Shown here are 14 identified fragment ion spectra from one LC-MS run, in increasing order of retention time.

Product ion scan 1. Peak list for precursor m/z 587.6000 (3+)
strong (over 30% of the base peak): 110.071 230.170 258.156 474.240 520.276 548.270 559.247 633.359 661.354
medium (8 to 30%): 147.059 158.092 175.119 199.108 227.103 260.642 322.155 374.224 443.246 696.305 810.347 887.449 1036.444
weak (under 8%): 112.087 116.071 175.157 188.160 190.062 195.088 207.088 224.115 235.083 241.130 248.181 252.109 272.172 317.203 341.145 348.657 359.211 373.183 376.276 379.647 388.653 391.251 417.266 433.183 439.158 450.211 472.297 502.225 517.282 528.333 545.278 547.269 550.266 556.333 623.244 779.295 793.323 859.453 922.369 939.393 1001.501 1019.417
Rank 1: [+229.1629]-SGC[+71.0371]IPENHGEDM[+15.9949]R
Assignment confidence: good, 90%
Observed mass: 1759.778 Da
Annotation: {"110.071": "immonium H", "112.087": "immonium R-NH3", "158.092": "y1-NH3", "175.119": "y1", "195.088": "HG internal", "199.108": "PE-CO internal", "224.115": "NH-CO internal", "227.103": "PE internal", "230.170": "tag ion", "252.109": "NH internal", "258.156": "y2-CH4SO", "317.203": "b1", "322.155": "y2", "341.145": "PEN internal", "373.183": "y3-CH4SO", "374.224": "b2", "439.158": "HGED internal", "502.225": "y4-CH4SO", "520.276": "a3", "548.270": "b3", "559.247": "y5-CH4SO", "623.244": "y5", "633.359": "a4", "661.354": "b4", "696.305": "y6-CH4SO", "810.347": "y7-CH4SO", "859.453": "a6", "887.449": "b6", "939.393": "y8-CH4SO", "1001.501": "b7", "1036.444": "y9-CH4SO"}

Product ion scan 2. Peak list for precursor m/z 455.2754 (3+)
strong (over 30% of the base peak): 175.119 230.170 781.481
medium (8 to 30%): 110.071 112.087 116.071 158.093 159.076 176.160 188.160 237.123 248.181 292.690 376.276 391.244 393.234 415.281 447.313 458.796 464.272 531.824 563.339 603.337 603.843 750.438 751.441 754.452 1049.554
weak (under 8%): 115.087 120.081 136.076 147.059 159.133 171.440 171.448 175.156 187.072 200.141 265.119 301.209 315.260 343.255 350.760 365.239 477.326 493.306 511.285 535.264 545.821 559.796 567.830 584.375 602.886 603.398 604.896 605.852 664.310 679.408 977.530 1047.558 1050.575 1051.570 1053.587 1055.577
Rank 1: [+229.1629]-LK[+229.1629]ESC[+71.0371]VR
Assignment confidence: good, 90%
Observed mass: 1362.804 Da
Annotation: {"112.087": "immonium R-NH3", "158.093": "y1-NH3", "175.119": "y1", "230.170": "tag ion", "315.260": "a1", "343.255": "b1", "350.760": "b2(2+)", "415.281": "b3(2+)", "458.796": "b4(2+)", "511.285": "y6(2+)", "535.264": "y4", "545.821": "b5(2+)", "664.310": "y5"}

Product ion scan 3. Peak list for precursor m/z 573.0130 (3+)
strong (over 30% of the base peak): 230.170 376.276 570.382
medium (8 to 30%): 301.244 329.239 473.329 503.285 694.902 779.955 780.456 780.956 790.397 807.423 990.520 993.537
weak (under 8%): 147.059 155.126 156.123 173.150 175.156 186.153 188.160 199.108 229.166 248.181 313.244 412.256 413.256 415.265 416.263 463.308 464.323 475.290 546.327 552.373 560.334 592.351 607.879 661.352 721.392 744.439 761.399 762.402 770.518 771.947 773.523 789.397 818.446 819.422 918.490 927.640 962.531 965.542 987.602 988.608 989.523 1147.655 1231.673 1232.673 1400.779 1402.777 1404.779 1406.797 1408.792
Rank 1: [+229.1629]-VC[+71.0371]ASEK[+229.1629]PPK[+229.1629]
Assignment confidence: good, 90%
Observed mass: 1716.017 Da
Annotation: {"230.170": "tag ion", "301.244": "a1", "329.239": "b1", "376.276": "y1", "464.323": "y4(2+)", "473.329": "y2", "475.290": "a2", "503.285": "b2", "546.327": "a3", "552.373": "y3-H2O", "570.382": "y3", "607.879": "y7(2+)", "661.352": "b4", "694.902": "y8(2+)", "762.402": "a5", "790.397": "b5", "927.640": "y4", "1147.655": "b6"}
Probably co-isolated: [TMT6plex]-SQESQLPEESK[TMT6plex] (3+, m/z 573.98): y2 463.308, y3 592.351, y4 721.392, b5 789.397, y5 818.446

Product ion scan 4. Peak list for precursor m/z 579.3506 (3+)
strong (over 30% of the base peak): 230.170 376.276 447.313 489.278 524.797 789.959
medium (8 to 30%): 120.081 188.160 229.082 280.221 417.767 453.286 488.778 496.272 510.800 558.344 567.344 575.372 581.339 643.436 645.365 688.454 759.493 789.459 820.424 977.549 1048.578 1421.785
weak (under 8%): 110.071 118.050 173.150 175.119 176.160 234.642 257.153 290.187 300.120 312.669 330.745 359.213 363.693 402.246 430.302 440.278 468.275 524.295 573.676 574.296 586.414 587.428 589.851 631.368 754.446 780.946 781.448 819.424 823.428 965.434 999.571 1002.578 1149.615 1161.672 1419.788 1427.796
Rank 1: [+229.1629]-K[+229.1629]TC[+71.0371]DALQAK[+229.1629]
Assignment confidence: good, 90%
Observed mass: 1735.030 Da
Annotation: {"230.170": "tag ion", "376.276": "y1", "447.313": "y2", "489.278": "b4(2+)", "524.797": "b5(2+)", "558.344": "y3-NH3", "573.676": "precursor-NH3(3+)", "575.372": "y3", "581.339": "b6(2+)", "587.428": "b1", "645.365": "b7(2+)", "688.454": "y4", "759.493": "y5", "977.549": "b4", "1048.578": "b5", "1149.615": "y8", "1161.672": "b6"}

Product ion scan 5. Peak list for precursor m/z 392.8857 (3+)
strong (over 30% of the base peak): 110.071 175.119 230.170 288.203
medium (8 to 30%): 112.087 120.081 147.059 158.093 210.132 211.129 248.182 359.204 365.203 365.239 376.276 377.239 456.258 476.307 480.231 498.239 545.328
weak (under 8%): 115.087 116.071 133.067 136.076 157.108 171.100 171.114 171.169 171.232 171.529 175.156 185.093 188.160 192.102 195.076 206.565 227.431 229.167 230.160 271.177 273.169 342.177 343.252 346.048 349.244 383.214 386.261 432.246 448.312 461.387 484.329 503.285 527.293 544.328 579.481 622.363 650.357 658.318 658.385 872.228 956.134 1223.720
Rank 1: [+229.1629]-FVC[+71.0371]APPSR
Assignment confidence: good, 90%
Observed mass: 1175.635 Da
Annotation: {"112.087": "immonium R-NH3", "120.081": "immonium F", "157.108": "y1-H2O", "158.093": "y1-NH3", "171.100": "y3-H2O(2+)", "175.119": "y1", "230.170": "tag ion", "342.177": "y3-NH3", "349.244": "a1", "359.204": "y3", "377.239": "b1", "448.312": "a2", "456.258": "y4", "476.307": "b2", "527.293": "y5", "622.363": "a3", "650.357": "b3"}

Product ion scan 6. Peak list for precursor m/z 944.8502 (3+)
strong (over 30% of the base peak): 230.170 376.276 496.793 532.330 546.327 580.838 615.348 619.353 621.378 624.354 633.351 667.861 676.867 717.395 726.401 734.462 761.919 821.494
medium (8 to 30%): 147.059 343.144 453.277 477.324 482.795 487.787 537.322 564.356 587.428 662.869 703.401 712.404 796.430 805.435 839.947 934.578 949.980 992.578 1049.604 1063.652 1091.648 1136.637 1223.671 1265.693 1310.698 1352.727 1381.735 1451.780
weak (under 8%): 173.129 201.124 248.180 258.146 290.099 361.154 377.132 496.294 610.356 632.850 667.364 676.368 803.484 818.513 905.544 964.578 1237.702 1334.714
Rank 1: [+229.1629]-K[+229.1629]GSSSSVC[+71.0371]SVASSSDISLGSTK[+229.1629]
Assignment confidence: good, 90%
Observed mass: 2831.529 Da
Annotation: {"173.129": "IS-CO internal", "201.124": "IS internal", "230.170": "tag ion", "258.146": "SVA internal", "290.099": "SSD internal", "343.144": "SVC[+71.0371]-H2O internal", "361.154": "SVC[+71.0371] internal", "376.276": "y1", "377.132": "SSSD internal", "453.277": "b5(2+)", "477.324": "y2", "487.787": "b6-H2O(2+)", "496.793": "b6(2+)", "537.322": "b7-H2O(2+)", "546.327": "b7(2+)", "564.356": "y3", "587.428": "b1", "621.378": "y4", "633.351": "b8(2+)", "667.861": "b9-H2O(2+)", "676.867": "b9(2+)", "717.395": "b10-H2O(2+)", "726.401": "b10(2+)", "734.462": "y5", "761.919": "b11(2+)", "796.430": "b12-H2O(2+)", "803.484": "y6-H2O", "805.435": "b12(2+)", "818.513": "b4", "821.494": "y6", "839.947": "b13-H2O(2+)", "905.544": "b5", "934.578": "y7", "949.980": "b15(2+)", "964.578": "a6", "992.578": "b6", "1049.604": "y8", "1063.652": "a7", "1091.648": "b7", "1136.637": "y9", "1223.671": "y10", "1237.702": "a8", "1265.693": "b8", "1310.698": "y11", "1334.714": "b9-H2O", "1352.727": "b9", "1381.735": "y12"}

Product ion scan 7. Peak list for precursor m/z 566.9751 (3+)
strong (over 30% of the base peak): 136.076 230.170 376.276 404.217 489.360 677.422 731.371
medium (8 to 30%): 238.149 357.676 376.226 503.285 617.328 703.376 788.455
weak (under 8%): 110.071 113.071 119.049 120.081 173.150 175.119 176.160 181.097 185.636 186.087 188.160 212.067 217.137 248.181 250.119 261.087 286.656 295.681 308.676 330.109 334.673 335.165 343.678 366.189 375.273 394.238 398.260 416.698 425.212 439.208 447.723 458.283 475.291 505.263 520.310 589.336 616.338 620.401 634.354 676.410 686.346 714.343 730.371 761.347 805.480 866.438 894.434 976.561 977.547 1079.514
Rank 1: [+229.1629]-C[+71.0371]VNNYQGMLK[+229.1629]
Assignment confidence: good, 90%
Observed mass: 1697.903 Da
Annotation: {"136.076": "immonium Y", "186.087": "QG internal", "230.170": "tag ion", "376.276": "y1", "404.217": "b1", "475.291": "a2", "489.360": "y2", "503.285": "b2", "589.336": "a3", "617.328": "b3", "620.401": "y3", "677.422": "y4", "703.376": "a4", "714.343": "b4-NH3", "731.371": "b4", "788.455": "y5-NH3", "805.480": "y5", "866.438": "a5", "894.434": "b5", "1079.514": "b7"}

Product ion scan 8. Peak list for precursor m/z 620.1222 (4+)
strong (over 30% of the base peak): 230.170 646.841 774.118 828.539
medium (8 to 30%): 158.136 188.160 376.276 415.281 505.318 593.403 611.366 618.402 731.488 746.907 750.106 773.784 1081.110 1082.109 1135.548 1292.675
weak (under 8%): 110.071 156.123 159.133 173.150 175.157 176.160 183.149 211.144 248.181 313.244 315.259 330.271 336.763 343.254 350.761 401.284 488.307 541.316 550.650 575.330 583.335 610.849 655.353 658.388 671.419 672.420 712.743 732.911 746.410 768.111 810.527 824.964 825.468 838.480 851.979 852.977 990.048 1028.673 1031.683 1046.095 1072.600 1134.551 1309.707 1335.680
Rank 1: [+229.1629]-LK[+229.1629]EC[+71.0371]C[+71.0371]DK[+229.1629]PLLEK[+229.1629]
Assignment confidence: good, 90%
Observed mass: 2476.460 Da
Annotation: {"230.170": "tag ion", "315.259": "a1", "343.254": "b1", "350.761": "b2(2+)", "376.276": "y1", "415.281": "b3(2+)", "505.318": "y2", "550.650": "b7(3+)", "593.403": "y6(2+)", "618.402": "y3", "646.841": "b6(2+)", "658.388": "b10(3+)", "731.488": "y4", "810.527": "y5-H2O", "824.964": "y9(2+)", "825.468": "b7(2+)", "828.539": "y5", "1292.675": "b6"}

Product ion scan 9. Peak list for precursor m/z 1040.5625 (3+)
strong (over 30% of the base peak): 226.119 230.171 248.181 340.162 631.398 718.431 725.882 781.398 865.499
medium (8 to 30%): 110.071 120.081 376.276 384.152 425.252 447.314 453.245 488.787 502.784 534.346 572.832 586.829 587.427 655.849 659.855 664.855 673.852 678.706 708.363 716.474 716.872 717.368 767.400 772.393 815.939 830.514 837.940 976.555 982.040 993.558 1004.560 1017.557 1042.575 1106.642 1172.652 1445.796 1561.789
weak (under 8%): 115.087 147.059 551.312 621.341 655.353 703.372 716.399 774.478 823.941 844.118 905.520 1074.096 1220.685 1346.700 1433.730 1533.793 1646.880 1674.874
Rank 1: [+229.1629]-K[+229.1629]ENC[+71.0371]PAC[+71.0371]SQLPQNIQFSPSAK[+229.1629]
Assignment confidence: good, 90%
Observed mass: 3118.666 Da
Annotation: {"120.081": "immonium F", "226.119": "PQ internal", "230.171": "tag ion", "340.162": "PQN internal", "376.276": "y1", "447.314": "y2", "453.245": "LPQN internal", "502.784": "b4(2+)", "534.346": "y3", "551.312": "b5(2+)", "586.829": "b6(2+)", "587.427": "b1", "631.398": "y4", "673.852": "b7(2+)", "708.363": "b8-H2O(2+)", "716.474": "b2", "717.368": "b8(2+)", "718.431": "y5", "772.393": "b9-H2O(2+)", "781.398": "b9(2+)", "830.514": "b3", "837.940": "b10(2+)", "865.499": "y6", "993.558": "y7", "1004.560": "b4", "1106.642": "y8", "1172.652": "b6", "1220.685": "y9", "1346.700": "b7", "1433.730": "b8", "1445.796": "y11", "1533.793": "a9", "1561.789": "b9", "1646.880": "a10", "1674.874": "b10"}

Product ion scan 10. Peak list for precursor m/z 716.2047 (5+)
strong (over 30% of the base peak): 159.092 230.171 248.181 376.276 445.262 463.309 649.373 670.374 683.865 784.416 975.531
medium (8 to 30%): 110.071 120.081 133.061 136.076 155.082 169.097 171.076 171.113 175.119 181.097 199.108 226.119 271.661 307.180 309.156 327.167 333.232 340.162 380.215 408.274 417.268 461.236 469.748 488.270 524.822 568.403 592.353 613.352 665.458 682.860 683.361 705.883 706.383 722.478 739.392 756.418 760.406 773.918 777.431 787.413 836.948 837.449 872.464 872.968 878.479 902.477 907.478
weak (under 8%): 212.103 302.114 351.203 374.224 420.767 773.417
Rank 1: [TMT6plex]-GSAPAGNPGATGPPLK[TMT6plex]PAVTLTSTPTQGESK[TMT6plex]
Assignment confidence: good, 90%
Molecular formula: C148[13C]12H265N38[15N]3O50 | Calculated mass: 3575.9768 Da | Share of listed intensity explained: 54% | Observed mass: 3575.987 Da | Residues whose order the peaks leave open: G1-S2, P4-A5, P8-T24
Annotation: {"226.119": "PAG internal", "230.171": "tag ion", "309.156": "PTQ-H2O internal", "327.167": "PTQ internal", "340.162": "PAGN internal", "374.224": "b2", "376.276": "y1", "380.215": "y5-H2O(2+)", "417.268": "a3", "445.262": "b3", "463.309": "y2", "488.270": "y7(2+)", "568.403": "PLK[TMT6plex] internal", "592.353": "y3", "613.352": "b5", "649.373": "y4", "665.458": "PPLK[TMT6plex] internal", "670.374": "b6", "756.418": "a7", "760.406": "y5-NH3", "777.431": "y5", "784.416": "b7", "878.479": "y6", "975.531": "y7"}

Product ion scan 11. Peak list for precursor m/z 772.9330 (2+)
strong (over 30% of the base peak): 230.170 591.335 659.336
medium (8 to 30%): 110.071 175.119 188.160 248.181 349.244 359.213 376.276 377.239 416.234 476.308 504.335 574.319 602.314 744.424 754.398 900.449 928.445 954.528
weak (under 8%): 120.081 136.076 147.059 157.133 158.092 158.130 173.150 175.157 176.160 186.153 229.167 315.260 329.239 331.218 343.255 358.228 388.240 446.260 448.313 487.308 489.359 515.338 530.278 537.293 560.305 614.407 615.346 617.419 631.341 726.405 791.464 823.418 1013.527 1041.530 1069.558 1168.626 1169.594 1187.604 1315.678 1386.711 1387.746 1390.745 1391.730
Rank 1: [+229.1629]-FVDYC[+71.0371]LQK[+229.1629]
Assignment confidence: good, 90%
Observed mass: 1543.851 Da
Annotation: {"120.081": "immonium F", "136.076": "immonium Y", "230.170": "tag ion", "349.244": "a1", "376.276": "y1", "377.239": "b1", "448.313": "a2", "476.308": "b2", "487.308": "y2-NH3", "504.335": "y2", "591.335": "b3", "617.419": "y3", "726.405": "a4", "754.398": "b4", "791.464": "y4", "900.449": "a5", "928.445": "b5", "954.528": "y5", "1013.527": "a6", "1041.530": "b6", "1069.558": "y6", "1168.626": "y7", "1169.594": "b7"}

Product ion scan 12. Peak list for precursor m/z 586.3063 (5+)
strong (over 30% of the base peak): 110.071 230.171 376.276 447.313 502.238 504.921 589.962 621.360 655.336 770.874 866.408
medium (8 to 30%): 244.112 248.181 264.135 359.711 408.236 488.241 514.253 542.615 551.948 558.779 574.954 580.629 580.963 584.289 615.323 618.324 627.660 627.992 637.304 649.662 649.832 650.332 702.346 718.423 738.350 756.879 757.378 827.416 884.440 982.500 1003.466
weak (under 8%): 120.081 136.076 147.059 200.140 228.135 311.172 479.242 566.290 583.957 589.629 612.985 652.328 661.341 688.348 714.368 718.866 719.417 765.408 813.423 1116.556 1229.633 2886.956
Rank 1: [+229.1629]-YEDTQHILC[+71.0371]HLNITMPPC[+71.0371]AK[+229.1629]
Assignment confidence: good, 90%
Observed mass: 2926.495 Da
Annotation: {"110.071": "immonium H", "136.076": "immonium Y", "200.140": "LN-CO internal", "228.135": "LN internal", "230.171": "tag ion", "359.711": "y4(2+)", "376.276": "y1", "408.236": "y5(2+)", "447.313": "y2", "502.238": "b6(2+)", "514.253": "b10(3+)", "551.948": "b11(3+)", "558.779": "b7(2+)", "589.962": "b12(3+)", "615.323": "b8(2+)", "621.360": "y3", "627.660": "b13(3+)", "627.992": "b13(3+)+i", "637.304": "b3", "661.341": "b14(3+)", "702.346": "b9(2+)", "738.350": "b4", "770.874": "b10(2+)", "827.416": "b11(2+)", "866.408": "b5", "884.440": "b12(2+)", "982.500": "b14-H2O(2+)", "1003.466": "b6", "1116.556": "b7", "1229.633": "b8"}

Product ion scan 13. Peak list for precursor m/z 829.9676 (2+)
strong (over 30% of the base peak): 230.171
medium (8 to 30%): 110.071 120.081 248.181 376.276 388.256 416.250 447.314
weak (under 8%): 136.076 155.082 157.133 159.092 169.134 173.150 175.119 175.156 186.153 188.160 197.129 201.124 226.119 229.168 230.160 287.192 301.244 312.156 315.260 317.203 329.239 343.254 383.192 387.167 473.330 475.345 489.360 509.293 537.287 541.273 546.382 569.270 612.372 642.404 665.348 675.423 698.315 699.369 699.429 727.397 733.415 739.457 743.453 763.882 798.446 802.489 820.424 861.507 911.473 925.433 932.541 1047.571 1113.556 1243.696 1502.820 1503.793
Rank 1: [TMT6plex]-WPVDAWEVAK[TMT6plex]
Assignment confidence: firm, 99%
Molecular formula: C74[13C]8H121N15[15N]2O19 | Calculated mass: 1657.9234 Da | Share of listed intensity explained: 60% | Observed mass: 1657.921 Da | Residues whose order the peaks leave open: P2-V3
Annotation: {"159.092": "immonium W", "230.171": "tag ion", "312.156": "PVD internal", "376.276": "y1", "383.192": "PVDA internal", "387.167": "AWE internal", "388.256": "a1", "416.250": "b1", "447.314": "y2", "546.382": "y3", "569.270": "PVDAW internal", "612.372": "b3", "675.423": "y4", "698.315": "PVDAWE internal", "727.397": "b4", "861.507": "y5", "932.541": "y6", "1047.571": "y7", "1113.556": "b7", "1243.696": "y9"}

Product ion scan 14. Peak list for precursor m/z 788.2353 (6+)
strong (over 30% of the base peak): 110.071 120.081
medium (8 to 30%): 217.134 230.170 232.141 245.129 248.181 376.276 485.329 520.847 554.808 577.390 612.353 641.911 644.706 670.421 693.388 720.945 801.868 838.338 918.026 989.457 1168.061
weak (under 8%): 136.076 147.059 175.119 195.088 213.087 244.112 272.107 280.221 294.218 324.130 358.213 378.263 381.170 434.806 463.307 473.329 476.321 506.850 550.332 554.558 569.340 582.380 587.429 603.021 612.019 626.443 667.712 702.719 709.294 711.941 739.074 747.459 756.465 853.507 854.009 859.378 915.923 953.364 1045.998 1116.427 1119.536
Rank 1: [+229.1629]-K[+229.1629]PALTAIEGTAHGEPC[+71.0371]HFPFLFLDK[+229.1629]EYDEC[+71.0371]TSDGR
Assignment confidence: good, 90%
Observed mass: 4723.368 Da
Annotation: {"110.071": "immonium H", "120.081": "immonium F", "136.076": "immonium Y", "175.119": "y1", "195.088": "HG internal", "217.134": "FP-CO internal", "230.170": "tag ion", "232.141": "y2", "244.112": "PC[+71.0371]-CO internal", "245.129": "FP internal", "272.107": "PC[+71.0371] internal", "294.218": "b1(2+)", "324.130": "HGE internal", "358.213": "PFL internal", "378.263": "b3(2+)", "434.806": "b4(2+)", "476.321": "b5-H2O(2+)", "485.329": "b5(2+)", "520.847": "b6(2+)", "550.332": "b12(3+)", "569.340": "b13(3+)", "577.390": "b7(2+)", "587.429": "b1", "612.353": "b14(3+)", "641.911": "b8(2+)", "644.706": "b15(3+)", "670.421": "b9(2+)", "702.719": "b16(3+)", "709.294": "y6", "711.941": "b10-H2O(2+)", "720.945": "b10(2+)", "747.459": "b11-H2O(2+)", "756.465": "b11(2+)", "801.868": "y11(2+)", "838.338": "y7", "853.507": "b13(2+)", "854.009": "b13(2+)+i", "859.378": "y12(2+)", "915.923": "y13(2+)", "918.026": "b14(2+)", "953.364": "y8", "989.457": "y14(2+)", "1045.998": "y15(2+)", "1116.427": "y9", "1119.536": "y16(2+)", "1168.061": "y17(2+)"}

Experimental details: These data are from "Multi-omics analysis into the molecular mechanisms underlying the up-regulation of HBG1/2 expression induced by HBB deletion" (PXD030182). The biological material was derived from Homo sapiens. Sample details: strain: HUDEP2; material: cells; mixed conditions: wild type and HBB knockout. The digestion used trypsin. These are HCD spectra acquired on LTQ Orbitrap.